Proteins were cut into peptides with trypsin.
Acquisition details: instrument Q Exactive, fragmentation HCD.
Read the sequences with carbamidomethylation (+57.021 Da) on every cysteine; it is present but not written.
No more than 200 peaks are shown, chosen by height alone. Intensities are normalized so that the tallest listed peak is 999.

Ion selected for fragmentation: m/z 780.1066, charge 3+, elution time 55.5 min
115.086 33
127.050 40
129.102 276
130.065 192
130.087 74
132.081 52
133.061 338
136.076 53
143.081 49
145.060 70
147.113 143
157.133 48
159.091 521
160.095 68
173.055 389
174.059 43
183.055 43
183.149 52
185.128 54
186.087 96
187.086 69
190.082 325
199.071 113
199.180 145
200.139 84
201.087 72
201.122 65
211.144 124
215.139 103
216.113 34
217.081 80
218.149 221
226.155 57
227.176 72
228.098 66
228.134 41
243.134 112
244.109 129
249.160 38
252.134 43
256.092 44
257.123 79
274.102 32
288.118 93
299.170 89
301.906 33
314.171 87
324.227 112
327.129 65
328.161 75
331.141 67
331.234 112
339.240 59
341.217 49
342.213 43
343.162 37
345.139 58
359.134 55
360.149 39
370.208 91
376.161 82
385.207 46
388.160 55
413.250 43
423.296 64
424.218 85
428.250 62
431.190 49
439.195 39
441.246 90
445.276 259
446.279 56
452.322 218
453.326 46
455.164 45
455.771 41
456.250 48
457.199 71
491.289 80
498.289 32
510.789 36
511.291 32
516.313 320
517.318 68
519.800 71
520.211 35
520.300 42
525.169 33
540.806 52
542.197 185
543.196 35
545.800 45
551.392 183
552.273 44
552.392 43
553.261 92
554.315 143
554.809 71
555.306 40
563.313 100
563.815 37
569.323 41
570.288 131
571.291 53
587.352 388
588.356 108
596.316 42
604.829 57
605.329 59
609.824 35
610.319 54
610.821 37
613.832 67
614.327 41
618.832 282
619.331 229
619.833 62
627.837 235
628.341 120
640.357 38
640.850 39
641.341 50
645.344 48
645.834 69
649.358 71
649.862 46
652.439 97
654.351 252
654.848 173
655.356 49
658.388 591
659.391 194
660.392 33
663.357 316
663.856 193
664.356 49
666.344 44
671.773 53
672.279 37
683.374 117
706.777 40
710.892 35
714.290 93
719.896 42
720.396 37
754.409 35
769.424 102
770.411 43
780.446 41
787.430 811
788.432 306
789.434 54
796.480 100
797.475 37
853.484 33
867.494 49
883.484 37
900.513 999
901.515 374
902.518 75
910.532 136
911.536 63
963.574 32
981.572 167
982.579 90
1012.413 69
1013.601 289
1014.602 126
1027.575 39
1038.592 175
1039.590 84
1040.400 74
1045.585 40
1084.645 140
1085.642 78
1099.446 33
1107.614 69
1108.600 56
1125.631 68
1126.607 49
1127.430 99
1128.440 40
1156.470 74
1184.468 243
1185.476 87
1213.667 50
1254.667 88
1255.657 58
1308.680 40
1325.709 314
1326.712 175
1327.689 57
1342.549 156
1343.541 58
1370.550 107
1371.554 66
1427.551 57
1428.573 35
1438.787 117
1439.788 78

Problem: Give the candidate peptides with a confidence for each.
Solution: KPLIVTGSNAGSEAIIEAAANIAK
Match probability: 0.99
Competing matches: none

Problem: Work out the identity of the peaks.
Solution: 115.086: internal AA-CO, 127.050: internal GS-H2O, 129.102: y(1)-H2O, 130.087: y(1)-NH3, 143.081: internal AA, 145.060: internal GS, 147.113: y(1), 157.133: internal AI-CO, 183.149: internal PL-CO, 185.128: internal AI, 186.087: internal NA, 199.071: internal SE-H2O, 199.180: internal LI-CO, 200.139: y(2)-H2O, 201.087: internal EA, 201.122: y(2)-NH3, 211.144: internal PL, 215.139: internal IE-CO, 217.081: internal SE, 218.149: y(2), 226.155: b(2), 227.176: internal LI, 228.134: internal NI, 243.134: internal IE, 256.092: internal GSE-H2O, 257.123: internal AAN, 274.102: internal GSE, 288.118: internal SEA, 299.170: internal ANI, 314.171: internal EAI, 324.227: internal PLI, 328.161: internal AAAN, 331.234: y(3), 339.240: b(3), 343.162: internal EAAA, 345.139: internal AGSE, 360.149: internal TGSN, 370.208: internal AANI, 385.207: internal IEAA, 423.296: internal PLIV, 428.250: y(4)-NH3, 445.276: y(4), 446.279: y(4) iso1, 452.322: b(4), 453.326: b(4) iso1, 455.771: b(9)++, 491.289: b(10)++, 516.313: y(5), 517.318: y(5) iso1, 519.800: b(11)++, 520.300: b(11)++ iso1, 551.392: b(5), 552.392: b(5) iso1, 554.315: b(12)-H2O++, 554.809: b(12)-NH3++, 555.306: b(12)-NH3++ iso1, 563.313: b(12)++, 563.815: b(12)++ iso1, 587.352: y(6), 588.356: y(6) iso1, 618.832: b(13)-H2O++, 619.331: b(13)-H2O++ iso1, 619.833: b(13)-H2O++ iso2, 627.837: b(13)++, 628.341: b(13)++ iso1, 652.439: b(6), 654.351: b(14)-H2O++, 654.848: b(14)-H2O++ iso1, 655.356: b(14)-H2O++ iso2, 658.388: y(7), 659.391: y(7) iso1, 660.392: y(7) iso2, 663.357: b(14)++, 663.856: b(14)++ iso1, 664.356: b(14)++ iso2, 710.892: b(15)-H2O++, 719.896: b(15)++, 720.396: b(15)++ iso1, 769.424: y(8)-H2O, 787.430: y(8), 788.432: y(8) iso1, 789.434: y(8) iso2, 883.484: y(9)-NH3, 900.513: y(9), 901.515: y(9) iso1, 902.518: y(9) iso2, 910.532: b(9), 911.536: b(9) iso1, 981.572: b(10), 982.579: b(10) iso1, 1013.601: y(10), 1014.602: y(10) iso1, 1038.592: b(11), 1039.590: b(11) iso1, 1107.614: b(12)-H2O, 1108.600: b(12)-NH3, 1125.631: b(12), 1213.667: y(12), 1254.667: b(13), 1308.680: b(14)-NH3, 1325.709: b(14), 1326.712: b(14) iso1, 1438.787: b(15), 1439.788: b(15) iso1

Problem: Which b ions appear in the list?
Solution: b2, b3, b4, b5, b6, b9, b10, b11, b12, b13, b14 and b15.

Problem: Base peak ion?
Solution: The ion at m/z 900.513 is y(9), corresponding to the last 9 residues (IEAAANIAK), charge 1+.

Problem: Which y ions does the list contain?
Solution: y1, y2, y3, y4, y5, y6, y7, y8, y9, y10 and y12.

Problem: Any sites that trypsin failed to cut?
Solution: Missed sites: 0.